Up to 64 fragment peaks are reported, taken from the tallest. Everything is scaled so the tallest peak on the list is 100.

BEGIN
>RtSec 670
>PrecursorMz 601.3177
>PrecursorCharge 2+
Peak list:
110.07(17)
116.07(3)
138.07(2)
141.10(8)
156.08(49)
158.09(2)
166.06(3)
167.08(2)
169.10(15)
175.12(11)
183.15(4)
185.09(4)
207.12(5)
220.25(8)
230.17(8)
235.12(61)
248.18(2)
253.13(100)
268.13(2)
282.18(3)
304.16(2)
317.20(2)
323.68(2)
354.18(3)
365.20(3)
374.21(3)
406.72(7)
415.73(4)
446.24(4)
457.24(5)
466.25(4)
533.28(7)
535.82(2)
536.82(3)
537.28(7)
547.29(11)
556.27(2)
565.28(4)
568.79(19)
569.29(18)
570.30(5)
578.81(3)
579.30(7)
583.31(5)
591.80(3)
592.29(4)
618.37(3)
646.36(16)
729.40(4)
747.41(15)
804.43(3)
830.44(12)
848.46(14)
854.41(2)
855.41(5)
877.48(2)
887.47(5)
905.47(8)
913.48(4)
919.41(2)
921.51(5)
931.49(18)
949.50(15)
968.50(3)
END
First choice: (tmt)-SETVTTTPH (prob. 0.99)
Formula: C48[13C]4H85N12[15N]O19
Explained intensity: 62%
Cleavages seen: 8 of 8
Stretches of unproven order: none
Labelled peaks: 110.07 (imm. H); 138.07 (y1-H2O); 156.08 (y1); 230.17 (tag ion); 235.12 (y2-H2O); 253.13 (y2); 317.20 (b1); 354.18 (y3); 446.24 (b2); 547.29 (b3); 556.27 (y5); 618.37 (a4); 646.36 (b4); 729.40 (b5-H2O); 747.41 (b5); 830.44 (b6-H2O); 848.46 (b6); 921.51 (a7); 931.49 (b7-H2O); 949.50 (b7)

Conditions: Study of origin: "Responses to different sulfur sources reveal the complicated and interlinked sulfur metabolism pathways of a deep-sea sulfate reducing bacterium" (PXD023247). The origin of the sample is Oceanidesulfovibrio marinus. Conditions of this sample: run type: fraction series; strain: CS1; material: cells. For digestion, trypsin was used. The spectra come from Q Exactive Plus, and fragmentation was by HCD.